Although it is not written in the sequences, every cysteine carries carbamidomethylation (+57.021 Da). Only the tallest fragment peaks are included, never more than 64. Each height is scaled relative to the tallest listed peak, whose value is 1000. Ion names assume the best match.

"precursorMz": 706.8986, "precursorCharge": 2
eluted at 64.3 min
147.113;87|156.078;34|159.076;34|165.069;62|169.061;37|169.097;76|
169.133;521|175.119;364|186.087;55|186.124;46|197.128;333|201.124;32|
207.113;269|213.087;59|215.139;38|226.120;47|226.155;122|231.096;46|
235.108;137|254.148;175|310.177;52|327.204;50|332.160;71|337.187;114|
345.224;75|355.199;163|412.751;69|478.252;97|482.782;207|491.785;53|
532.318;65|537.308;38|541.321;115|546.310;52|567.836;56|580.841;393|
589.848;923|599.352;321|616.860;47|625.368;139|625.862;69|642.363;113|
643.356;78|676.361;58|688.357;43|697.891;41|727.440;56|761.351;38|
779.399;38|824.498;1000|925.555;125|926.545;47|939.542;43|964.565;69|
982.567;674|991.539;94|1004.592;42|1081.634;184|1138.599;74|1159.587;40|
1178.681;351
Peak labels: 175.119: y1 +R, 599.352: y5, 727.440: y6 +K, 824.498: y7 +P, 412.751: y7++, 925.555: y8 +T, 982.567: y9 +G, 491.785: y9++, 1081.634: y10 +V, 541.321: y10++, 1178.681: y11 +P, 589.848: y11++, 625.368: y12++ +A, 235.108: b2 +YA, 332.160: b3 +P, 964.565: y9-H2O, 482.782: y9-H2O++, 532.318: y10-H2O++, 580.841: y11-H2O++, 616.860: y12-NH3++, 207.113: a2, 697.891: p-H2O++, 159.076: GT internal, 169.097: AP internal, 169.133: PV-CO internal, 197.128: PV internal, 226.155: PK internal, 254.148: PVG internal, 327.204: TPK internal, 355.199: PVGT internal
Candidate: YAPVGTPKPVIDR (confident)
Precursor mass error: +0.2 ppm
Bond coverage: 9 of 12
Protein: Extra-cytoplasmic Solute Receptor (bug, Q1LLH4)
Residues: 258-270
Neutral mass: 1411.783 Da
Order not fixed by the main ion series: P9-D12

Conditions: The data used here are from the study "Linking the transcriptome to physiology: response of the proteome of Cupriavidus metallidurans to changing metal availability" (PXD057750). The sample is from Cupriavidus metallidurans CH34. Sample conditions: medium: Tris-buffered mineral salt medium with sodium gluconate. Digestion enzyme: trypsin. Which instrument and fragmentation? Orbitrap Exploris 480 and HCD.